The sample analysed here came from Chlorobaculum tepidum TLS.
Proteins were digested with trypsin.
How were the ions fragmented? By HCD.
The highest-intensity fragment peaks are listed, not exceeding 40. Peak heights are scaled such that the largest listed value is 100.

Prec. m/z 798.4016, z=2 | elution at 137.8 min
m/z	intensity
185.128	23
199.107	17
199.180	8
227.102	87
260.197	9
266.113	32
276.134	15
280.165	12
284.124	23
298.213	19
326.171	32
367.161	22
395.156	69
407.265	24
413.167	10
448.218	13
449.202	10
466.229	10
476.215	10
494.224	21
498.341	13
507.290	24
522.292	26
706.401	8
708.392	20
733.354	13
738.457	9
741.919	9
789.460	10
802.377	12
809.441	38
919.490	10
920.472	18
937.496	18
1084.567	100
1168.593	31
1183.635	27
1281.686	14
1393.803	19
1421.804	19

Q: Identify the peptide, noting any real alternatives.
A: EGPEVFQTSVDFIK (0.99)

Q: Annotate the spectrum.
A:
int(PE-CO): 199.107
int(PE): 227.102
y2: 260.197
b3-H2O: 266.113
int(FQ): 276.134
b3: 284.124
int(PEV): 326.171
b4-H2O: 395.156
y3: 407.265
b4: 413.167
int(SVDF): 449.202
b5-H2O: 494.224
y4: 522.292
y6: 708.392
y7: 809.441
y8-H2O: 919.490
y8-NH3: 920.472
y8: 937.496
y9: 1084.567
y10: 1183.635

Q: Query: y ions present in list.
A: y2, y3, y4, y6, y7, y8, y9 and y10.